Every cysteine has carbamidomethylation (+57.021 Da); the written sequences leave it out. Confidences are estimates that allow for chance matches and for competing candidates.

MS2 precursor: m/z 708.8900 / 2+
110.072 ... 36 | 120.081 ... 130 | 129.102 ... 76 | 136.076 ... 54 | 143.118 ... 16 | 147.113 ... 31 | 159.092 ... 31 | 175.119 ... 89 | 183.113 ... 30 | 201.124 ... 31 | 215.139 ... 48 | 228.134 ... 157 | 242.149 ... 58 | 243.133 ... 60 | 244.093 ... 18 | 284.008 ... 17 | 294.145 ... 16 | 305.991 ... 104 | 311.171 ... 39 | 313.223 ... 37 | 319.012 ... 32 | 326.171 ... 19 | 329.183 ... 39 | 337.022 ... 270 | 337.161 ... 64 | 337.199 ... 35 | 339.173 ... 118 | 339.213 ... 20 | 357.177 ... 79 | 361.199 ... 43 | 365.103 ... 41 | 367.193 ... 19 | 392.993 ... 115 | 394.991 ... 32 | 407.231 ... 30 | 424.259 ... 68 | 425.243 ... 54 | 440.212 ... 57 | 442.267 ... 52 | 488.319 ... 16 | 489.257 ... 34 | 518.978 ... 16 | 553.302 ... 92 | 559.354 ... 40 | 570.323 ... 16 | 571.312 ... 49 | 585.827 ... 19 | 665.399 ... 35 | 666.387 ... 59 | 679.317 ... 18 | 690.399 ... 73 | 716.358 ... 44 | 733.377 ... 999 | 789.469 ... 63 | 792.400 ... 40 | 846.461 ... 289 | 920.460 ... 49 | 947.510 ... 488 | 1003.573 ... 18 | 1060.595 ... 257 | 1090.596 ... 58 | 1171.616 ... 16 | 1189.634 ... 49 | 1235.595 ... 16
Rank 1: GGLQ[Deamidated]LTLPFGAWR (0.99)
Mods: deamidation on Q4; Theoretical neutral mass: 1415.7561 Da; Error: +6.6 ppm; Bond coverage: 8 of 12; Taxon: Homo sapiens; Residues the ladder does not order: G1-L3, P8-F9, G10-A11
Peak annotations:
* 120.08 = Imm-F
* 159.09 = Imm-W
* 175.12 = y1
* 215.14 = int(LT)
* 228.13 = b3
* 243.13 = int(LQ[Deamidated])
* 329.18 = a4
* 357.18 = b4
* 361.20 = y2
* 367.19 = y6++
* 489.26 = y4
* 553.30 = b6-H2O
* 571.31 = b6
* 666.39 = b7-H2O
* 716.36 = y6-NH3
* 733.38 = y6
* 846.46 = y7
* 947.51 = y8
* 1060.60 = y9
* 1171.62 = y10-H2O
* 1189.63 = y10

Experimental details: The analysed material came from Homo sapiens. Digested with trypsin. The peptide ions were fragmented by HCD.